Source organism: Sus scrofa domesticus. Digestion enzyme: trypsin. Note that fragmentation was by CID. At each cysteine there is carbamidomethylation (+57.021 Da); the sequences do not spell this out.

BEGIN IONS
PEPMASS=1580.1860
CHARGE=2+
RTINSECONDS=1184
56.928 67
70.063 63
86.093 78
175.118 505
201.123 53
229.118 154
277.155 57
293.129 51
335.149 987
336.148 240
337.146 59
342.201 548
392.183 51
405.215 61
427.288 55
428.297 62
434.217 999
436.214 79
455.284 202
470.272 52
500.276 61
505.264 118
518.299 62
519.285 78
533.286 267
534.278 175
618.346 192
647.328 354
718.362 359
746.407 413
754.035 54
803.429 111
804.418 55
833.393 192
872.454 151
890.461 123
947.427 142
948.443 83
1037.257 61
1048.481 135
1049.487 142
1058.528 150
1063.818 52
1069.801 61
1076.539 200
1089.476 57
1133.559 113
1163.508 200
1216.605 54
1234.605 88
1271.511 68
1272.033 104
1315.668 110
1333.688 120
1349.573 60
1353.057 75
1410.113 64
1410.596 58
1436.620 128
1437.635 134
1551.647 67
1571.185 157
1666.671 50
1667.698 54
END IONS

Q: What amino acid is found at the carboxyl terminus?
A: Arginine, i.e. R.

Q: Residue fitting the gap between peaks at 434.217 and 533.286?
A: The residue matching the gap of 99.069 is valine (V), residue mass 99.068.

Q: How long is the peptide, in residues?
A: 27 residues.

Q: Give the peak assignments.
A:
mz,ion
175.118,y1
201.123,a2
229.118,b2
277.155,internal LY
335.149,y2
342.201,b3
405.215,internal LYQ
427.288,a4
434.217,y3
455.284,b4
518.299,internal ILYQ
533.286,y4
618.346,b5
647.328,y5
718.362,y6
746.407,b6
803.429,b7
833.393,y7
872.454,b8-H2O
890.461,b8
947.427,y8
1048.481,y9
1049.487,y9 M+1
1058.528,b9-H2O
1076.539,b9
1133.559,b10
1163.508,y10
1216.605,b11-H2O
1234.605,b11
1271.511,y22(2+)
1315.668,b12-H2O
1333.688,b12
1349.573,y11
1353.057,y23(2+)
1436.620,y12
1437.635,y12 M+1
1551.647,y13
1571.185,prec-H2O(2+)
1666.671,y14

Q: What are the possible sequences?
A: VEILYQGSWGTVCDDSWDTNDANVVCR
Reliability: confident, 99%
Alternative assignments: none found